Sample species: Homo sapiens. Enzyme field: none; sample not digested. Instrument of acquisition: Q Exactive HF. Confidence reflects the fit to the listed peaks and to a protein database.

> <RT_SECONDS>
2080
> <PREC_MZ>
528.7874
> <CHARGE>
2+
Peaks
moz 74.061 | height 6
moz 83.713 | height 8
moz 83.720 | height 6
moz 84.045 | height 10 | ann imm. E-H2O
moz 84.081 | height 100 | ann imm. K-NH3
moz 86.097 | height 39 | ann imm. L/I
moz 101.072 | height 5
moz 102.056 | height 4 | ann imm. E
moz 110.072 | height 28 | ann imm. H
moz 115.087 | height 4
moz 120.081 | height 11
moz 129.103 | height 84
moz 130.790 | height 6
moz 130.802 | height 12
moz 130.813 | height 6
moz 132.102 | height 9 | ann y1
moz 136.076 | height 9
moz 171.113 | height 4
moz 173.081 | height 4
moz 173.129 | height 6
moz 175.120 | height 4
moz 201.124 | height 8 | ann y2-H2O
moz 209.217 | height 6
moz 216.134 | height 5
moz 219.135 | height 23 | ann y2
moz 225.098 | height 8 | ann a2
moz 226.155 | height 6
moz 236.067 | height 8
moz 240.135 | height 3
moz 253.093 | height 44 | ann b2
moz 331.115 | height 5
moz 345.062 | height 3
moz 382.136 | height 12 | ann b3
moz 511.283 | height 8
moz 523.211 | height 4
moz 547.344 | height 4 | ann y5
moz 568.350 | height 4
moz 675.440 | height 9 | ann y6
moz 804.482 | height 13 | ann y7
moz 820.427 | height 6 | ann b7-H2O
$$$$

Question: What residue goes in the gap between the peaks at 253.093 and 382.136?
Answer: Spacing 129.043 -> glutamate (E), residue mass 129.043.

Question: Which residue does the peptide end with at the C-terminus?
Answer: It is leucine or isoleucine (L/I).

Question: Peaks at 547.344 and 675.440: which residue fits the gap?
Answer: Taking the difference yields 128.096, in agreement with lysine (K), residue mass 128.095.

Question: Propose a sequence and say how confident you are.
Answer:
- DHEKSKLSL (0.99)